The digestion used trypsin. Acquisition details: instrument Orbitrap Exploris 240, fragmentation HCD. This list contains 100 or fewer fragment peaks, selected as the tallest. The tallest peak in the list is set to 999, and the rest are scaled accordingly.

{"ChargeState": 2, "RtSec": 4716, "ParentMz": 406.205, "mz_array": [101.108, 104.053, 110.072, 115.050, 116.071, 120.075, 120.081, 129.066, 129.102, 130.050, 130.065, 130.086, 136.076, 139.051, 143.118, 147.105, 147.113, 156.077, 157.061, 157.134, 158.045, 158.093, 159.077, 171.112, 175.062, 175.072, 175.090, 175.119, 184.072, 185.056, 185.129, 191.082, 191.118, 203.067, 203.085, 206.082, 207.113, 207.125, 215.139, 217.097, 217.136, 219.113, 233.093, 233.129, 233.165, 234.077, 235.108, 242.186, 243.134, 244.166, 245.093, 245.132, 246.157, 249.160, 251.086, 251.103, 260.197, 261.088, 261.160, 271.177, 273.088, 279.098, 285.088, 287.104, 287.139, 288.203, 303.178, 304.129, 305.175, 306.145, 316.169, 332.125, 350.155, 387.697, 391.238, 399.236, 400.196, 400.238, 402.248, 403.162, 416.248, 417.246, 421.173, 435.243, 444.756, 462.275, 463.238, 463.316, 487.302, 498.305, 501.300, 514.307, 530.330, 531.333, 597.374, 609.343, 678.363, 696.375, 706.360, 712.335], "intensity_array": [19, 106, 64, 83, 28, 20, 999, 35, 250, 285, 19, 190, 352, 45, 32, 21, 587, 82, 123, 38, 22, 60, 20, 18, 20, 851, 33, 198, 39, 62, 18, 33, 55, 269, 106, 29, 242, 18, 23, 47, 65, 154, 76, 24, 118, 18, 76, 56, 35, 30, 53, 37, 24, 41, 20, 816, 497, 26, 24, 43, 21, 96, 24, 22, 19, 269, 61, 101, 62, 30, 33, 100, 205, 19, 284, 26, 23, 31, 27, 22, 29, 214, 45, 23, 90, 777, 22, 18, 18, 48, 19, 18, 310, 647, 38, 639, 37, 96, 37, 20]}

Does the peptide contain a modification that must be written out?
The answer is no.

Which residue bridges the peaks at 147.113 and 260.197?
The observed gap, 113.084, agrees with the residue mass of leucine or isoleucine (L/I), 113.084.

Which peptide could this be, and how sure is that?
#1 DSFAMLK (0.99)

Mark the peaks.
[(101.108, "K immonium"), (104.053, "M immonium"), (120.081, "F immonium"), (129.102, "y1-H2O"), (130.086, "y1-NH3"), (147.113, "y1"), (175.072, "a2"), (175.090, "int AM-CO"), (185.056, "b2-H2O"), (191.118, "int FA-CO"), (203.067, "b2"), (203.085, "int AM"), (207.113, "int SF-CO"), (217.097, "int SF-H2O"), (217.136, "int ML-CO"), (219.113, "int FA"), (235.108, "int SF"), (242.186, "y2-H2O"), (245.132, "int ML"), (260.197, "y2"), (305.175, "y5++"), (306.145, "int SFA"), (316.169, "int AML"), (332.125, "b3-H2O"), (350.155, "int FAM"), (391.238, "y3"), (403.162, "b4-H2O"), (421.173, "b4"), (462.275, "y4"), (463.238, "int FAML"), (609.343, "y5"), (678.363, "y6-H2O"), (696.375, "y6")]